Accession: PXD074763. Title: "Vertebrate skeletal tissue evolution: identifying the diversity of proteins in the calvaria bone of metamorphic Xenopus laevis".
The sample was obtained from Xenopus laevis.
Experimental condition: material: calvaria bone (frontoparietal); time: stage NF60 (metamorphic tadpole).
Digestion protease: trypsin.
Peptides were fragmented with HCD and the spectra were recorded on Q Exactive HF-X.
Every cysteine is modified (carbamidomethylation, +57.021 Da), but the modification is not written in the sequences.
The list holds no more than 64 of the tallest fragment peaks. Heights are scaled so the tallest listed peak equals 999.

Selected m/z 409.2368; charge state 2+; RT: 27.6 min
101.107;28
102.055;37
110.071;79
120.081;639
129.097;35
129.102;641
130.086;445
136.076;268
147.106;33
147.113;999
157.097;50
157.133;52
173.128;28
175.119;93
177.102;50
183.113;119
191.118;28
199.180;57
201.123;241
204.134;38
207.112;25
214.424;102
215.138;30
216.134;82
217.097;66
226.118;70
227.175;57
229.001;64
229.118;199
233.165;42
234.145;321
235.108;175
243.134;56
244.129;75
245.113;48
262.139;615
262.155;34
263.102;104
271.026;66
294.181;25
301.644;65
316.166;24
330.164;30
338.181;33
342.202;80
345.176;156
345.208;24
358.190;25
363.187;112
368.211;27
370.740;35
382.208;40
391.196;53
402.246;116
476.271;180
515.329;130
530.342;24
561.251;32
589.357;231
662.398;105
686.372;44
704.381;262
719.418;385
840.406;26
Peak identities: 147.113 -> y1+ +K | 234.145 -> y2+ +S | 363.187 -> y3+ +E | 476.271 -> y4+ +L | 589.357 -> y5+ +L | 704.381 -> y6+ +D | 229.118 -> b2+ +LD | 342.202 -> b3+ +L | 129.102 -> y1-H2O+ | 130.086 -> y1-NH3+ | 216.134 -> y2-H2O+ | 345.176 -> y3-H2O+ | 686.372 -> y6-H2O+ | 201.123 -> a2+ | 330.164 -> int LES | 101.107 -> immonium K | 102.055 -> immonium E
Best candidate: LDLLESK (prob. 99%)
Monoisotopic mass: 816.4593 Da
Bonds covered: 6 of 6
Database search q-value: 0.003
Termini: one end was not made by the enzyme
Order taken from the database: none